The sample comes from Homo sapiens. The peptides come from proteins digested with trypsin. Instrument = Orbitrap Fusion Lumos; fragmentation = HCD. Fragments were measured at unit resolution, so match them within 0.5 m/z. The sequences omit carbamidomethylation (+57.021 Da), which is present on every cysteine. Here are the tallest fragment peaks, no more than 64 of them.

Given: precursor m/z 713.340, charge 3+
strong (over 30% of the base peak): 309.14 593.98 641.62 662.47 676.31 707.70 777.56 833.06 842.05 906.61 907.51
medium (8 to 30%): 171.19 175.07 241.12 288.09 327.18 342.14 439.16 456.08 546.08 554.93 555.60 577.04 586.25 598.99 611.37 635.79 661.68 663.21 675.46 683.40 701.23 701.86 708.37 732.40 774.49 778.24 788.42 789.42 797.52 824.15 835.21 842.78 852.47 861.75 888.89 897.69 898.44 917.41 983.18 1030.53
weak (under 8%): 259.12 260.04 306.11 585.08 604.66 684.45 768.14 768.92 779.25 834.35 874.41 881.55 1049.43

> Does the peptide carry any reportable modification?
Yes: cyclisation to pyroglutamate on the N-terminus.

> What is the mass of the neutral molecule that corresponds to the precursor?
It comes to 2136.998 Da, via (m/z − 1.00728) × 3.

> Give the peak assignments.
ion	m/z
y14++	906.61
y13++	842.05
y12++	777.56
prec-H2O+++	707.70
y10++	662.47
y9++	593.98
b3-H2O	309.14
y13-H2O++	833.06
y6	788.42
b3	327.18
y5	675.46
b9++	554.93
y8	1030.53
y1	175.07
b4	456.08
y7	917.41
y6 isotope	789.42
b12++	732.40
b14-H2O++	852.47
b10++	611.37
b4-NH3	439.16
b14++	861.75
a2	171.19
y14+++	604.66

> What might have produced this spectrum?
1. (-17.03)-QSQEEETHRLEIEEIER	very high, 99%

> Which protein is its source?
Titin (TTN, Q8WZ42), residues 9542 to 9558.

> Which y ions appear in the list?
y1, y5, y6, y7, y8, y9, y10, y12, y13 and y14.

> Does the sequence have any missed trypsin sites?
n = 1; after R9.